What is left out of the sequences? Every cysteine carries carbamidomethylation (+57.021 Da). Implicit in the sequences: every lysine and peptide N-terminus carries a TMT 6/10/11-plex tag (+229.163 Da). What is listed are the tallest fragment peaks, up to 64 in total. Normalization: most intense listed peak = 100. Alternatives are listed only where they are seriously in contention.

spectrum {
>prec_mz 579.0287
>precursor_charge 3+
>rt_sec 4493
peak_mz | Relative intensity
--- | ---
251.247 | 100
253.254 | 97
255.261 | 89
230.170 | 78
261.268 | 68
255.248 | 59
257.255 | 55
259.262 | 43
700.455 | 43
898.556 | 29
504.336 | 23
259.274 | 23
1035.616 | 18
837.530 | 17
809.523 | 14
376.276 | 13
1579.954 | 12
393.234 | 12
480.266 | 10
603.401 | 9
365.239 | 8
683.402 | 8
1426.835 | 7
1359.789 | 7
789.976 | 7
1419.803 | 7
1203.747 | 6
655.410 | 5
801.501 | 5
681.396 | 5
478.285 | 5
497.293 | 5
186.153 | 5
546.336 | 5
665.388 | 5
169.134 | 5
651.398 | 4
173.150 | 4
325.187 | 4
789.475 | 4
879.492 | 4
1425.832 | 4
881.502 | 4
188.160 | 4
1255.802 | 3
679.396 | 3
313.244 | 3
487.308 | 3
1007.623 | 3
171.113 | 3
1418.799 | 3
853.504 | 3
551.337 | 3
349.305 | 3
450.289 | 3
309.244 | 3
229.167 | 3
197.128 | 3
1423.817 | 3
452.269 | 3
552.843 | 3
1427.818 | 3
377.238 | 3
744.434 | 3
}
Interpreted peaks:
230.170: intact tag
325.187: internal-PVQ
365.239: a1+
376.276: y1+
393.234: b1+
452.269: a2+
480.266: b2+
487.308: y2-NH3+
504.336: y2+
603.401: y3+
700.455: y4+
801.501: y5+
809.523: a3+
837.530: b3+
898.556: y6+
1007.623: a5+
1035.616: b5+
1255.802: y7+
1359.789: b8+
Peptide call: YSKPTPVQK
Match probability: 99%
Other contenders: none close
Mods: only the fixed ones; Chemical formula: C72[13C]12H138N15[15N]3O20; Theoretical neutral mass: 1734.0648 Da; Explained intensity: 30%; Cleavages seen: 8 of 8; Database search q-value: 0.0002; Protein match: RNA helicase (MGAL_10B055358, A0A8B6C6W9); Residues: 368-376; Protein's organism: Mytilus galloprovincialis; Precursor neutral mass: 1734.064 Da

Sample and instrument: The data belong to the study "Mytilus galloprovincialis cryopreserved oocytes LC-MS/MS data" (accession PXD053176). Species: Mytilus galloprovincialis. Protease used: trypsin. The measurements were made on LTQ Orbitrap Elite.